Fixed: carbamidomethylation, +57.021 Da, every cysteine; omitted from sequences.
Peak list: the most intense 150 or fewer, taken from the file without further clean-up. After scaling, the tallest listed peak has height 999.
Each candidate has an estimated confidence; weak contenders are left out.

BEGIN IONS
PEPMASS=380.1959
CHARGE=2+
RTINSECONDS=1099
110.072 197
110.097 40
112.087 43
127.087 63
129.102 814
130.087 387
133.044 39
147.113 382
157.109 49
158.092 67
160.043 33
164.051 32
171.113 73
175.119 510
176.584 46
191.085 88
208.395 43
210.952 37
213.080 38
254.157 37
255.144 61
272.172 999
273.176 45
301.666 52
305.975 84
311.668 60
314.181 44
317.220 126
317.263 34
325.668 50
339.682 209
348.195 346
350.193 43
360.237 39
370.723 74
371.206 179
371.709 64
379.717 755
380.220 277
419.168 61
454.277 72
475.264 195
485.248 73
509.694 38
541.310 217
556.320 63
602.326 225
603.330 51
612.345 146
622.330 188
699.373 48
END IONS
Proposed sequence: M[+15.9949]ASHGIK
Match probability: 99%
Calculated mass: 758.3745 Da | Precursor error: +3.6 ppm | Matched intensity: 35% | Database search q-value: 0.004 | Protein match: Carboxypeptidase Q (CPQ, Q9Y646) | Species: Homo sapiens | Precursor neutral mass: 758.377 Da | Residues the ladder does not order: G5-I6
Matched peaks: 110.072 = imm. H, 129.102 = y1-H2O, 130.087 = y1-NH3, 147.113 = y1, 191.085 = a2, 317.220 = y3, 348.195 = p-CH4SO++, 454.277 = y4, 541.310 = y5, 612.345 = y6

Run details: The sample derives from Homo sapiens. Enzyme: trypsin. Instrument: Q Exactive HF.